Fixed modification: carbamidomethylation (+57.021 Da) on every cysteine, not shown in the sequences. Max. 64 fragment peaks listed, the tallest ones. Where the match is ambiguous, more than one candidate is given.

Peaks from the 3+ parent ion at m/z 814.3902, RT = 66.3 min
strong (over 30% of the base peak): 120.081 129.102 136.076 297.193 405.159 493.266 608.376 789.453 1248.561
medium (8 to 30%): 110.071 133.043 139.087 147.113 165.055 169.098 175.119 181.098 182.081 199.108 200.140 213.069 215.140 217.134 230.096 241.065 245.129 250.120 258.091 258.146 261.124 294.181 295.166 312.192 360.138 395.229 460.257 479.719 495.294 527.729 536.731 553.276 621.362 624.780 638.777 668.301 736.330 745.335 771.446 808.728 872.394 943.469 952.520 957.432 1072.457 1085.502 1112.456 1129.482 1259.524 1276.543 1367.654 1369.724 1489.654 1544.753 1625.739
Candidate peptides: {"CPFPSRPDN[+0.9840]GFVNYPAKPTLY": 0.99}
Modified residues: deamidation on N9; Chemical formula: C113H161N27O32S; Calculated monoisotopic mass: 2440.1522 Da; Matched intensity: 73%; From protein: Beta-2-glycoprotein 1 (APOH, P02749); Observed mass: 2440.149 Da; Stretches of unproven order: C1-P2, P4-D8, V12-N13, P15-A16, P18-T19
Marked peaks: 120.081: imm(F) | 133.043: a1 | 136.076: imm(Y) | 169.098: PA internal | 181.098: PT-H2O internal | 182.081: y1 | 199.108: PT internal | 200.140: AK internal | 215.140: TL internal | 217.134: PF-CO internal | 230.096: a2 | 245.129: PF internal | 258.091: b2 | 261.124: YP internal | 294.181: PTL-H2O internal | 295.166: y2 | 297.193: PAK internal | 312.192: PTL internal | 395.229: y7++ | 405.159: b3 | 460.257: YPAK internal | 493.266: y4 | 495.294: PAKPT internal | 527.729: b9-H2O++ | 536.731: b9++ | 553.276: PSRPD internal | 608.376: PAKPTL internal | 621.362: y5 | 638.777: b11++ | 668.301: PSRPDN[+0.9840] internal | 736.330: b13-H2O++ | 771.446: y7-H2O | 789.453: y7 | 952.520: y8 | 957.432: b8 | 1072.457: b9 | 1112.456: b10-NH3 | 1129.482: b10 | 1259.524: b11-NH3 | 1276.543: b11 | 1369.724: y12 | 1489.654: b13

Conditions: The sample is from Homo sapiens. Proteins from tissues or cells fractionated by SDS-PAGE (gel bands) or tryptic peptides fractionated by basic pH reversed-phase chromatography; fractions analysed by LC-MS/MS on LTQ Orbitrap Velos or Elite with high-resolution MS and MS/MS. Recorded for this sample: clinical group: histologically normal; time: adult; material: prostate; extract: SDS-PAGE gel protein fractionation; method: gel fractionation, LTQ Orbitrap Elite; fraction: 14. Fragmentation was done with HCD.